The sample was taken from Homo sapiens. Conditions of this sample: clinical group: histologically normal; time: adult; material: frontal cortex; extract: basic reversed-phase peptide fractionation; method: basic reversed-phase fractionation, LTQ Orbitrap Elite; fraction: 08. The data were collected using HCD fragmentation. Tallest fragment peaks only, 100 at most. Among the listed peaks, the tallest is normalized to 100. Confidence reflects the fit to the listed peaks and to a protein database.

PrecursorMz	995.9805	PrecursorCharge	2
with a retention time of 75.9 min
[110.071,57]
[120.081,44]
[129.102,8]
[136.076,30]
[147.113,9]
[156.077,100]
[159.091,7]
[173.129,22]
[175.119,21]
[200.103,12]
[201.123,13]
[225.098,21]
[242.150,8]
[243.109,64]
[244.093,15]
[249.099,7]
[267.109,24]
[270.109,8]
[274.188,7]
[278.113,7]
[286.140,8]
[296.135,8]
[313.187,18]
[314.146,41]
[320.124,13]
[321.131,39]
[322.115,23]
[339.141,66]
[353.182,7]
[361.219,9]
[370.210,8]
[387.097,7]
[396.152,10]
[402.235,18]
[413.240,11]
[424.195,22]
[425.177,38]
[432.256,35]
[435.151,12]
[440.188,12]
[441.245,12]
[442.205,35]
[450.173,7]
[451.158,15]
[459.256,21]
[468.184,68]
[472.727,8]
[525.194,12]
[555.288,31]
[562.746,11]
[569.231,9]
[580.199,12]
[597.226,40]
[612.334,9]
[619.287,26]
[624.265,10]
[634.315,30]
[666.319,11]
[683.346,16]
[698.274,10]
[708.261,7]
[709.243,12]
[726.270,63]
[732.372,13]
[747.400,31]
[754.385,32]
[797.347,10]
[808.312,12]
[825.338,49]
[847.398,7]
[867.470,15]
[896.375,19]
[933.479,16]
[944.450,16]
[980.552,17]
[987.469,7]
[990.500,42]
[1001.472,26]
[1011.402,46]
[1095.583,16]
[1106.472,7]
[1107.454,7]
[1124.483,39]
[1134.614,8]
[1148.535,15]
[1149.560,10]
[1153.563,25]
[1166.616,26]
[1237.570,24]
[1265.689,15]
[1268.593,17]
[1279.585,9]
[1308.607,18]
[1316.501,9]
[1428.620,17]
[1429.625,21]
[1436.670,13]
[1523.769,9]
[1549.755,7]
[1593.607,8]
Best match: SNHEEEVADLLAQIQASH
Probability correct: 99%
Molecular formula: C83H131N25O32; Precursor error: +3.6 ppm; Explained intensity: 68%; Taxon: Homo sapiens; Observed mass: 1989.946 Da; Order not shown by the fragments: S1-H3
Labelled peaks: 156.077 y1+; 468.184 b4+; 339.141 b3+; 243.109 y2+; 726.270 b6+; 110.071 immonium H; 825.338 b7+; 1011.402 b9+; 314.146 y3+; 597.226 b5+; 321.131 b3-H2O+; 1124.483 b10+; 425.177 y4-NH3+; 442.205 y4+; 754.385 y7+; 555.288 y5+; 619.287 b11++; 1166.616 y11+; 1237.570 b11+; 267.109 int. HE; 322.115 b3-NH3+; 424.195 y4-H2O+; 225.098 y2-H2O+; 896.375 b8+; 1308.607 b12+; 313.187 int. LAQ; 980.552 y9+; 1095.583 y10+; 683.346 y6+; 867.470 y8+; 451.158 b4-NH3+; 1265.689 y12+; 1436.670 b13+; 440.188 a4+; 580.199 b5-NH3+; 709.243 b6-NH3+; 525.194 int. HEEE; 200.103 int. AQ; 441.245 int. AQIQ; 808.312 b7-NH3+; 562.746 b10++; 666.319 y6-NH3+; 413.240 int. ADLL; 396.152 int. HEE; 797.347 a7+; 698.274 a6+; 1523.769 y14+; 569.231 a5+; 242.150 int. QI; 286.140 int. VAD; 370.210 int. QIQ; 296.135 y3-H2O+; 708.261 b6-H2O+; 1549.755 b14+; 249.099 int. HE-H2O; 1107.454 b10-NH3+; 987.469 precursor-NH3++; 450.173 b4-H2O+; 1106.472 b10-H2O+